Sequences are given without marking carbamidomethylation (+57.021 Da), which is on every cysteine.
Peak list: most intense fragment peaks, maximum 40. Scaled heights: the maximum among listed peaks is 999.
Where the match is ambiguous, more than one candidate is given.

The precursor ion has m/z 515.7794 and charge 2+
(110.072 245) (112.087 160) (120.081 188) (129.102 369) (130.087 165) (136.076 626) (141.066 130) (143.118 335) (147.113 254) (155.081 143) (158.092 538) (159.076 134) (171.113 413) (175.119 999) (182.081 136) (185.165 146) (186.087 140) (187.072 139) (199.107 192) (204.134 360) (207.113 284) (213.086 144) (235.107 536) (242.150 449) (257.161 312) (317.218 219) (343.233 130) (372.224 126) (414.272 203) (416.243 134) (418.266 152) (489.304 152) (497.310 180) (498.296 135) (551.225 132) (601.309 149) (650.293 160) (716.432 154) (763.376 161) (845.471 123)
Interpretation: NAENLATGLK [near certain]
Precursor error: -1.2 ppm
Share of listed intensity explained: 23%
Bond coverage: 6 of 9
Protein: Mito ribosomal protein S22 (NCU00599, Q7SI52)
Position in protein: 754-763
Organism: Neurospora crassa
Observed mass: 1029.544 Da
Residues whose order the peaks leave open: N1-A2, N4-L5, G8-L9
Peaks accounted for:
| m/z | ion |
|---|---|
| 129.10 | y1-H2O |
| 130.09 | y1-NH3 |
| 147.11 | y1 |
| 158.09 | a2 |
| 186.09 | b2 |
| 317.22 | y3 |
| 418.27 | y4 |
| 489.30 | y5 |
| 716.43 | y7 |
| 845.47 | y8 |

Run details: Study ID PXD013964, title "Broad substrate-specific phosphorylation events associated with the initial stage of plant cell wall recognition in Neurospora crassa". This one is from Neurospora crassa. Recorded for this sample: strain: FGSC 2489; genotype: wild type; medium: Vogel's salts, pre-grown on 2% sucrose; treatment: glucomannodextrins; dose: 2 mM; time: 2 minute. Digested with trypsin. Instrument = Q Exactive.